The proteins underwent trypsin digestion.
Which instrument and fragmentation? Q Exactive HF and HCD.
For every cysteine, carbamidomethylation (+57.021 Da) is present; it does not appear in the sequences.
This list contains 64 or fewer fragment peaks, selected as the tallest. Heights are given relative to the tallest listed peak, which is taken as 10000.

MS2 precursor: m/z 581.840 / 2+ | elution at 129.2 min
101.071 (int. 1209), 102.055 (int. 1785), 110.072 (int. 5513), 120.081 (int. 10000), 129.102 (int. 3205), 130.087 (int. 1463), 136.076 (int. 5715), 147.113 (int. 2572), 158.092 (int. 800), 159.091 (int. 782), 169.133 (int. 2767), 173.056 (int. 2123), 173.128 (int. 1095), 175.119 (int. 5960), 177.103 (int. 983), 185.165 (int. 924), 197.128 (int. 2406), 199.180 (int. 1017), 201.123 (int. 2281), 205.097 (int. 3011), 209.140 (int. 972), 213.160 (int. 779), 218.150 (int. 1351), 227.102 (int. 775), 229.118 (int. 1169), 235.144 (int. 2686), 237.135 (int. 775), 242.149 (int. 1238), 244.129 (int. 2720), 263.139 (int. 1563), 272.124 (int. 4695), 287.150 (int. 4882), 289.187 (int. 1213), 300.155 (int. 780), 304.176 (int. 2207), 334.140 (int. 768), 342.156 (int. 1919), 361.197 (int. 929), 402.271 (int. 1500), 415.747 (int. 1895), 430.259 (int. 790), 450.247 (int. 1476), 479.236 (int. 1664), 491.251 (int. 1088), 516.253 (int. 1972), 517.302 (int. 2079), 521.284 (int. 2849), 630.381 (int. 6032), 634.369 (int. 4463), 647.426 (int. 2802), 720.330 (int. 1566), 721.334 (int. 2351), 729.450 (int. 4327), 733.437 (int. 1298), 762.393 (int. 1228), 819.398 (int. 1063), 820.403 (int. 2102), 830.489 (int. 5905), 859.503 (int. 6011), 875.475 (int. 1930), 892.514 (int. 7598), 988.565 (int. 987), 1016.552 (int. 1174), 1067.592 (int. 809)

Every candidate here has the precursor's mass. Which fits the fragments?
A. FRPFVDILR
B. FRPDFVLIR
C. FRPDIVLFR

B, i.e. FRPDFVLIR.

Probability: 98%
Annotated peaks: imm(F) 120.081, y1-NH3 158.092, y1 175.119, b2-NH3 287.150, b2 304.176, y7^2 430.259, b4 516.253, y5 647.426, b6 762.393, y7 859.503, b7 875.475, b8 988.565